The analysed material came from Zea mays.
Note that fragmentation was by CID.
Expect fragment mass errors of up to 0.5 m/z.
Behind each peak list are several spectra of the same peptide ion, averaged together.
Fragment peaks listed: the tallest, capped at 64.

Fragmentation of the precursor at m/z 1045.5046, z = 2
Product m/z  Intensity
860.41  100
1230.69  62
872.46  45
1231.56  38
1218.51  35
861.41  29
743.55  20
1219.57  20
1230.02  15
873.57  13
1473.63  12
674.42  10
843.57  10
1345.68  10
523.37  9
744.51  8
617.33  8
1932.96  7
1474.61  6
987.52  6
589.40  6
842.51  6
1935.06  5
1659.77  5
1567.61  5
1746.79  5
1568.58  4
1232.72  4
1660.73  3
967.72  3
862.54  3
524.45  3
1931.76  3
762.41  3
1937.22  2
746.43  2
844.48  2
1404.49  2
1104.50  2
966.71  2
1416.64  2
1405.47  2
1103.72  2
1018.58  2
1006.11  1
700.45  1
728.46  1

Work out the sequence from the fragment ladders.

The precursor's neutral mass is 2088.995 Da, given m/z 1045.5046 and charge 2+.

y series from the C-terminal end, starting value H2O + H+ (19.018):
y2 523.37: +504.35 = a gap that could be F + K(+229.16), or K(+229.16) + M(+15.99)
y4 743.55: +220.18 = a gap that could be G + Y
y5 872.46: +128.91 = E
y6 987.52: +115.06 = D
y8 1230.69: +243.17 = a gap that could be D + Q, or E + N, or G + W, or R + S
y9 1345.68: +114.99 = D
y10 1416.64: +70.96 = A
y11 1473.63: +56.99 = G
y12 1659.77: +186.14 = W
y13 1746.79: +87.02 = S
MH+ exceeds the last y ion by 343.21, corresponding to N with the terminal +229.16

We read the b series from the N-terminus, starting from a proton (1.007):
b(n) 617.33: +616.32 = unidentified residues
b(n) 674.42: +57.09 = G
b(n) 860.41: +185.99 = a gap that could be W, or A + D, or E + G, or S + V
b(n) 1218.51: +358.10 = unidentified residues
b(n) 1404.49: +185.98 = a gap that could be W, or A + D, or E + G, or S + V
b(n) 1567.61: +163.12 = Y
Subtracting water and the last b ion from MH+: 504.38 = a gap that could be F + K(+229.16), or K(+229.16) + M(+15.99)

Between the cleavages of b 1404.49 and y 743.55, by the precursor mass: 57.03 = G

From these steps alone: [TMT6plex]-NSWGAD<243.17>DEGY<504.35>.

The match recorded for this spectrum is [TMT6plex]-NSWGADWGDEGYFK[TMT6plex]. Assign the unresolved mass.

WG accounts for the 243.17 gap (calc. 243.101).
FK[TMT6plex] accounts for the 504.35 gap (calc. 504.326).
The whole peptide comes to 2088.995 Da, against 2088.995 measured.

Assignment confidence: secure, 99%
Peak labels:
523.37 → y2
524.45 → y2 M+1
589.40 → a3
617.33 → b3
674.42 → b4
728.46 → b5-NH3
743.55 → y4
744.51 → y4 M+1
842.51 → b6-H2O
843.57 → b6-NH3
844.48 → b6-NH3 M+1
860.41 → b6
861.41 → b6 M+1
872.46 → y5
873.57 → y5 M+1
987.52 → y6
1218.51 → b9
1219.57 → b9 M+1
1230.69 → y8
1231.56 → y8 M+1
1345.68 → y9
1404.49 → b11
1405.47 → b11 M+1
1416.64 → y10
1473.63 → y11
1474.61 → y11 M+1
1567.61 → b12
1568.58 → b12 M+1
1659.77 → y12
1660.73 → y12 M+1
1746.79 → y13